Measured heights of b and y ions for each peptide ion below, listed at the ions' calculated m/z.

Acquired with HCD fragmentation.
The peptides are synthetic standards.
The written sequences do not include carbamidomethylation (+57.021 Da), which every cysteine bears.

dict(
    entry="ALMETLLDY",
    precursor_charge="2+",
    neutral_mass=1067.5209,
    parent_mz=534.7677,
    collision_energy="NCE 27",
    x=[182.081, 185.128, 297.108, 546.259, 659.343],
    I=[999, 200, 270, 76, 112],
    assignment=["y1", "b2", "y2", "b5", "b6"]
)

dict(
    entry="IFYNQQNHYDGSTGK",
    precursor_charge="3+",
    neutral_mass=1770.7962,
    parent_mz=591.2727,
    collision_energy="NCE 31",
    x=[147.113, 204.134, 261.160, 305.182, 392.214, 424.223, 432.696, 449.235, 489.717, 538.266, 553.747, 564.262, 617.776, 674.797, 727.326, 734.318, 756.329, 813.353, 829.863, 864.385, 978.428, 1106.486, 1234.545, 1348.588],
    I=[93, 177, 274, 101, 34, 13, 17, 222, 27, 11, 22, 132, 79, 490, 186, 11, 999, 23, 433, 129, 147, 85, 30, 31],
    assignment=["y1", "y2", "b2", "y3", "y4", "b3", "y8++", "y5", "y9++", "b4", "y10++", "y6", "y11++", "y12++", "y7", "b12++", "y13++", "b14++", "y14++", "y8", "y9", "y10", "y11", "y12"]
)

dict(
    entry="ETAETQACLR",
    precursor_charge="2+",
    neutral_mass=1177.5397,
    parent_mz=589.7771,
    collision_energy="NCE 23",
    x=[175.119, 231.098, 288.203, 302.135, 374.692, 431.177, 439.213, 448.234, 474.732, 519.271, 525.256, 532.225, 647.329, 748.377, 877.420, 948.457],
    I=[198, 195, 163, 139, 132, 125, 109, 353, 144, 708, 97, 32, 657, 999, 379, 510],
    assignment=["y1", "b2", "y2", "b3", "y6++", "b4", "y7++", "y3", "y8++", "y4", "y9++", "b5", "y5", "y6", "y7", "y8"]
)

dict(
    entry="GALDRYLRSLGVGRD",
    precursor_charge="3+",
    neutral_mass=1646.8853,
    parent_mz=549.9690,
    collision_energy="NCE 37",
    x=[129.066, 134.045, 242.150, 290.146, 308.674, 347.167, 357.177, 430.241, 446.236, 473.267, 486.783, 503.257, 513.278, 516.783, 568.315, 573.325, 601.836, 616.341, 646.365, 651.370, 676.341, 679.881, 703.373, 789.425],
    I=[233, 142, 77, 23, 17, 179, 19, 137, 134, 394, 158, 999, 136, 82, 431, 99, 382, 300, 15, 190, 127, 360, 513, 115],
    assignment=["b2", "y1", "b3", "y2", "y6++", "y3", "b4", "y8++", "y4", "b8++", "y9++", "y5", "b5", "b9++", "y10++", "b10++", "b11++", "y6", "y11++", "b12++", "b6", "b13++", "y7", "b7"]
)

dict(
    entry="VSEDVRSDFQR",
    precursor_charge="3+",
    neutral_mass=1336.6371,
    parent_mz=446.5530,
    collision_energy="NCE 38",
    x=[175.119, 187.108, 303.178, 404.707, 431.177, 450.246, 454.241, 511.754, 530.246, 565.273, 576.276, 619.792, 652.305],
    I=[221, 90, 22, 37, 9, 310, 999, 106, 3, 36, 90, 514, 192],
    assignment=["y1", "b2", "y2", "y6++", "b4", "y3", "y7++", "y8++", "b5", "y4", "y9++", "y10++", "y5"]
)

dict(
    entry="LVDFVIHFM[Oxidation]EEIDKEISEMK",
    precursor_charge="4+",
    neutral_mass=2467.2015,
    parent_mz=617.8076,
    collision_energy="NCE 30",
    x=[147.113, 213.160, 278.153, 328.187, 432.728, 475.255, 494.228, 594.608, 607.312, 611.305, 632.302, 665.325, 714.348, 736.355, 749.344, 752.690, 785.713, 822.878, 891.408, 947.950, 979.477, 997.484],
    I=[270, 493, 381, 52, 61, 51, 64, 199, 68, 52, 75, 95, 265, 79, 64, 999, 334, 260, 777, 283, 144, 198],
    assignment=["y1", "b2", "y2", "b3", "y7++", "b4", "y4", "y14+++", "y5", "y10++", "y15+++", "y16+++", "y17+++", "y6", "y12++", "y18+++", "y19+++", "y13++", "y14++", "y15++", "y8", "y16++"]
)

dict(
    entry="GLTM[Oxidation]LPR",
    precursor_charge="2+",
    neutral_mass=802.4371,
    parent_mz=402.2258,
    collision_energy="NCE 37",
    x=[171.113, 175.119, 272.172, 317.173, 385.256, 532.291, 633.339],
    I=[281, 626, 999, 12, 924, 280, 308],
    assignment=["b2", "y1", "y2", "y5++", "y3", "y4", "y5"]
)

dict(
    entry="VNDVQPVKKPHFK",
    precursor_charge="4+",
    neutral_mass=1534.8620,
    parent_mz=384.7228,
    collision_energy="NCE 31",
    x=[147.113, 214.119, 264.650, 294.181, 295.189, 327.540, 328.698, 329.146, 392.745, 403.249, 428.214, 431.240, 441.591, 442.279, 490.806, 528.293, 553.322, 554.835, 556.273, 604.369, 621.851, 656.388, 661.883, 784.483, 883.551, 980.604],
    I=[268, 122, 49, 299, 49, 76, 13, 327, 119, 26, 71, 158, 11, 163, 999, 700, 36, 46, 10, 67, 9, 228, 108, 246, 102, 211],
    assignment=["y1", "b2", "y4++", "y2", "y7+++", "y8+++", "y5++", "b3", "y6++", "y10+++", "b4", "y3", "y11+++", "y7++", "y8++", "y4", "b10++", "y9++", "b5", "y10++", "b11++", "y5", "y11++", "y6", "y7", "y8"]
)

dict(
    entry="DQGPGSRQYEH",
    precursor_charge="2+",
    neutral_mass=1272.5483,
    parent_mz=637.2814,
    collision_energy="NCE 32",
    x=[156.077, 244.093, 285.119, 301.114, 448.183, 487.228, 515.739, 579.768, 876.396, 973.449, 989.444, 1030.470, 1118.486],
    I=[999, 173, 107, 104, 34, 236, 552, 300, 75, 169, 94, 242, 387],
    assignment=["y1", "b2", "y2", "b3", "y3", "y8++", "y9++", "y10++", "y7", "y8", "b9", "y9", "b10"]
)

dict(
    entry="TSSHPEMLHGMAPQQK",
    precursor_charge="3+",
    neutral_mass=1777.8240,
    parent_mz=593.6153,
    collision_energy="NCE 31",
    x=[147.113, 189.087, 275.171, 403.230, 413.178, 448.724, 500.283, 505.266, 510.732, 539.243, 570.786, 571.320, 604.763, 635.308, 639.273, 640.282, 683.834, 688.808, 702.360, 752.363, 752.837, 759.382, 770.314, 795.879, 816.867, 839.395, 883.398, 896.441, 1009.525, 1020.457, 1077.478, 1140.565, 1208.519, 1269.608, 1279.556, 1366.661],
    I=[120, 68, 101, 21, 221, 277, 388, 19, 166, 299, 62, 173, 147, 42, 54, 487, 999, 45, 101, 91, 154, 580, 158, 96, 34, 50, 342, 177, 33, 29, 12, 27, 29, 14, 69, 54],
    assignment=["y1", "b2", "y2", "y3", "b4", "y8++", "y4", "y9++", "b9++", "b10++", "y10++", "y5", "b11++", "y11++", "b6", "b12++", "y12++", "b13++", "y6", "y13++", "b14++", "y7", "b7", "y14++", "b15++", "y15++", "b8", "y8", "y9", "b9", "b10", "y10", "b11", "y11", "b12", "y12"]
)

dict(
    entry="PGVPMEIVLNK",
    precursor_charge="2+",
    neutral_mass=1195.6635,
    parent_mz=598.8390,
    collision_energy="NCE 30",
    x=[147.113, 155.081, 254.150, 261.156, 351.203, 374.240, 472.268, 482.243, 521.802, 586.392, 611.286, 715.435, 724.370, 823.438, 846.475, 936.522, 943.528, 1042.597, 1050.565, 1099.618],
    I=[44, 838, 600, 80, 23, 85, 266, 6, 36, 44, 31, 64, 38, 33, 60, 12, 999, 36, 6, 77],
    assignment=["y1", "b2", "b3", "y2", "b4", "y3", "y8++", "b5", "y9++", "y5", "b6", "y6", "b7", "b8", "y7", "b9", "y8", "y9", "b10", "y10"]
)

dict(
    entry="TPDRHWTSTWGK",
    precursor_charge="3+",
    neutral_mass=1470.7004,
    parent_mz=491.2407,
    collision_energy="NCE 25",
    x=[147.113, 199.108, 204.134, 304.151, 314.135, 390.214, 397.191, 433.214, 447.714, 470.236, 491.230, 501.743, 541.754, 578.293, 579.794, 607.295, 634.794, 637.307, 663.305, 679.341, 685.834, 793.374, 865.420, 981.454, 1002.479, 1082.501],
    I=[14, 5, 12, 15, 5, 8, 28, 14, 20, 4, 999, 4, 6, 31, 15, 50, 3, 52, 11, 48, 71, 2, 10, 1, 1, 1],
    assignment=["y1", "b2", "y2", "b5++", "b3", "y3", "b6++", "y7++", "b7++", "b4", "b8++", "y8++", "b9++", "y5", "y9++", "b5", "b10++", "y10++", "b11++", "y6", "y11++", "b6", "y7", "b8", "y8", "b9"]
)

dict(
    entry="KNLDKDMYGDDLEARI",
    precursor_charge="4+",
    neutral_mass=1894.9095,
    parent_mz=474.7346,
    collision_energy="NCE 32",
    x=[132.102, 243.145, 288.203, 301.187, 356.229, 357.693, 359.240, 423.213, 488.283, 504.745, 533.255, 590.769, 591.777, 599.351, 601.367, 648.282, 649.290, 704.824, 714.378, 845.419, 1008.482, 1065.503],
    I=[97, 27, 50, 23, 24, 9, 725, 36, 999, 54, 51, 141, 42, 26, 45, 434, 141, 10, 27, 31, 9, 8],
    assignment=["y1", "b2", "y2", "y5++", "b3", "b6++", "y3", "b7++", "y4", "b8++", "b9++", "b10++", "y10++", "b5", "y5", "b11++", "y11++", "b12++", "b6", "b7", "b8", "b9"]
)

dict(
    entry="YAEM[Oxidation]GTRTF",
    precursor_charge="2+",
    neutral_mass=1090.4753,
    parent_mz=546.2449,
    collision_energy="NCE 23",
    x=[166.086, 235.108, 267.134, 364.150, 364.673, 413.182, 423.235, 429.195, 463.705, 464.713, 511.186, 524.283, 568.207, 581.304, 669.255, 728.340, 825.356, 857.382, 926.404, 928.419],
    I=[115, 790, 317, 398, 40, 93, 245, 999, 362, 311, 313, 119, 57, 784, 79, 672, 310, 969, 90, 383],
    assignment=["y1", "b2", "y2", "b3", "y6++", "b7++", "y3", "y7++", "b8++", "y8++", "b4", "y4", "b5", "y5", "b6", "y6", "b7", "y7", "b8", "y8"]
)